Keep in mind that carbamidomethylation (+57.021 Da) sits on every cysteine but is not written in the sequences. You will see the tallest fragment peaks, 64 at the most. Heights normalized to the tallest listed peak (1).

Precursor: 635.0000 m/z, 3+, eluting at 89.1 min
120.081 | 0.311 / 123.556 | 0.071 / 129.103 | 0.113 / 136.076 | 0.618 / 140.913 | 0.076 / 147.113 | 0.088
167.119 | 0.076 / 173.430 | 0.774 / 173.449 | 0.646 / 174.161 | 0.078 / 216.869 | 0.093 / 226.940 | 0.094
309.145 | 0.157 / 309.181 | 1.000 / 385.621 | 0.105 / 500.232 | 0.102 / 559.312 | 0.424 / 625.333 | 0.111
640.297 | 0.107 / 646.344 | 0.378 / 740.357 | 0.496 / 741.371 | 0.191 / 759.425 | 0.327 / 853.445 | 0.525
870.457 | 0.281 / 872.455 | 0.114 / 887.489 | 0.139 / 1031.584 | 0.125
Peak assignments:
m/z 129.103: y1-H2O+
m/z 136.076: immonium Y
m/z 147.113: y1+
m/z 559.312: y5+
m/z 625.333: b7+
m/z 646.344: y6+
m/z 740.357: b8+
m/z 759.425: y7+
m/z 853.445: b9+
m/z 870.457: y8-NH3+
m/z 887.489: y8+
Proposed peptide: GGDKPAVDLYQLSPSEVK (0.90)
Mods: none
Chemical formula: C84H135N21O29
Calculated monoisotopic mass: 1901.9735 Da
Precursor error: +2.5 ppm
Matched intensity: 46%
From protein: Phosphorylase b kinase regulatory subunit beta (Phkb, Q7TSH2)
Position in protein: 883-900
Species: Mus musculus
Neutral mass: 1901.978 Da
Residues the ladder does not order: G1-V7, P14-V17

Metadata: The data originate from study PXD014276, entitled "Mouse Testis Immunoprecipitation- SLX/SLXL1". This sample is of Mus musculus origin. Sample details: material: testis lysate; treatment: SLX/SLXL1 antibody immunoprecipitation. Digestion of the proteins employed trypsin. Fragmented using HCD.